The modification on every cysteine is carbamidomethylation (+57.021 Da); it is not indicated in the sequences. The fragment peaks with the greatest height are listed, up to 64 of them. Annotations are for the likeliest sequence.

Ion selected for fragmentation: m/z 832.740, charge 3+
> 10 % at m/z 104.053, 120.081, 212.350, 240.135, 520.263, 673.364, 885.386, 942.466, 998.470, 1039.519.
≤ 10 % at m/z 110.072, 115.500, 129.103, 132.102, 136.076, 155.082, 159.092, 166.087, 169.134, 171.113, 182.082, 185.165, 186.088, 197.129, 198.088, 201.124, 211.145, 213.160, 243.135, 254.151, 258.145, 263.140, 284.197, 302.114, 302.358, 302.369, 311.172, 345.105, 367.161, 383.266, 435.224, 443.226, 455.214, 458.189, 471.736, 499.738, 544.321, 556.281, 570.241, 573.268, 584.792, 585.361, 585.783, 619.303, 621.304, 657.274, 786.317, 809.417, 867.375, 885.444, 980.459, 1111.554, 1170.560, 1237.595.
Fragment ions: 104.053: immonium M, 155.082: int. PG, 171.113: int. IG, 185.165: int. VI-CO, 186.088: int. AN, 213.160: int. VI, 240.135: int. IGS-H2O, 243.135: int. EL, 258.145: int. IGS, 284.197: int. IIG, 367.161: int. PGPD, 383.266: int. VIIG, 443.226: y8++, 455.214: int. PDEL, 471.736: y9++, 520.263: y10++, 544.321: y5+, 570.241: int. PDELD, 585.783: y11++, 621.304: y12++, 657.274: b6+, 673.364: y6+, 786.317: b7+, 867.375: b8-H2O+, 885.386: b8+, 885.444: y8+, 942.466: y9+, 980.459: b9-H2O+, 998.470: b9+, 1039.519: y10+, 1111.554: b10+, 1170.560: y11+, 1237.595: b12-H2O+
Rank 1: SPDELDEVIIGSAMPGPDEANIAR (confidence 0.99)
Mods: none
Chemical formula: C105H170N28O40S
Explained intensity: 72%
Cleavages seen: 12 of 23
Precursor neutral mass: 2495.198 Da
Specificity: one end was not made by the enzyme

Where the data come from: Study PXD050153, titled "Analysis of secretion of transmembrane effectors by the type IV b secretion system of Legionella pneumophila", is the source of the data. Sampled organism(s): Legionella pneumophila. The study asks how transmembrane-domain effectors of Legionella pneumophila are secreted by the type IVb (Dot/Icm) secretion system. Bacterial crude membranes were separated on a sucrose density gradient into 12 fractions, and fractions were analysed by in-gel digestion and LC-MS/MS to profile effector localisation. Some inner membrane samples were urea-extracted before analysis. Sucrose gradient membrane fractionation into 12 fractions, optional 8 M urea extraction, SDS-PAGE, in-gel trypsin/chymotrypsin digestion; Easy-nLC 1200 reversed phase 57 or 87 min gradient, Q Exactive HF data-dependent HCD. The enzyme used for digestion was trypsin. The fragmentation method was HCD.